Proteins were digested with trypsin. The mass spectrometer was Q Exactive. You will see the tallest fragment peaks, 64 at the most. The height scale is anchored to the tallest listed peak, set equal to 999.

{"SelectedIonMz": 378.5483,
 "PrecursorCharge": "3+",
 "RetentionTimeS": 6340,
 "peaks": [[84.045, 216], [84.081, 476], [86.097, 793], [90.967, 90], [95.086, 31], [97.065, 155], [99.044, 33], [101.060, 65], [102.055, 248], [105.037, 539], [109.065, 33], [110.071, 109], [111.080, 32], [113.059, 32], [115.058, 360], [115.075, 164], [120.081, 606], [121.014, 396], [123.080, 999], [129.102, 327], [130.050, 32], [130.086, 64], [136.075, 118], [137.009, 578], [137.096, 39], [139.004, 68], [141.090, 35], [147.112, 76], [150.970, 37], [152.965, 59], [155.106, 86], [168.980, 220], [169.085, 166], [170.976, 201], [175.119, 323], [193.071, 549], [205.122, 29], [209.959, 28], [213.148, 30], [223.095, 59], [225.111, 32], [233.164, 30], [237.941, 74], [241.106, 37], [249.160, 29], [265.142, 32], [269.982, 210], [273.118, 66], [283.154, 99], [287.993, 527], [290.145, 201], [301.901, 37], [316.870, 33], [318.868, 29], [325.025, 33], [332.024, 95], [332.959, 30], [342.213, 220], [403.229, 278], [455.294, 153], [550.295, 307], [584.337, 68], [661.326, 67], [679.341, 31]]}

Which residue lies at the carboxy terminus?
Arginine, symbol R.

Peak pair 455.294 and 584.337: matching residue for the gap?
The match is glutamate (E): gap 129.043, residue mass 129.043.

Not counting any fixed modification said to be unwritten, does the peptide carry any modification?
Yes, the peptide bears deamidation on N9.

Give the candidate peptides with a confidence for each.
KAAALEFLN[Deamidated]R
Certainty: very strong

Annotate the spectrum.
84.045 imm E-H2O
84.081 imm K-NH3
86.097 imm L/I
102.055 imm E
120.081 imm F
175.119 y(1)
273.118 y(2)-NH3
290.145 y(2)
342.213 b(4)
403.229 y(3)
455.294 b(5)
550.295 y(4)
584.337 b(6)
661.326 y(5)-H2O
679.341 y(5)

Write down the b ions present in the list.
b4, b5 and b6.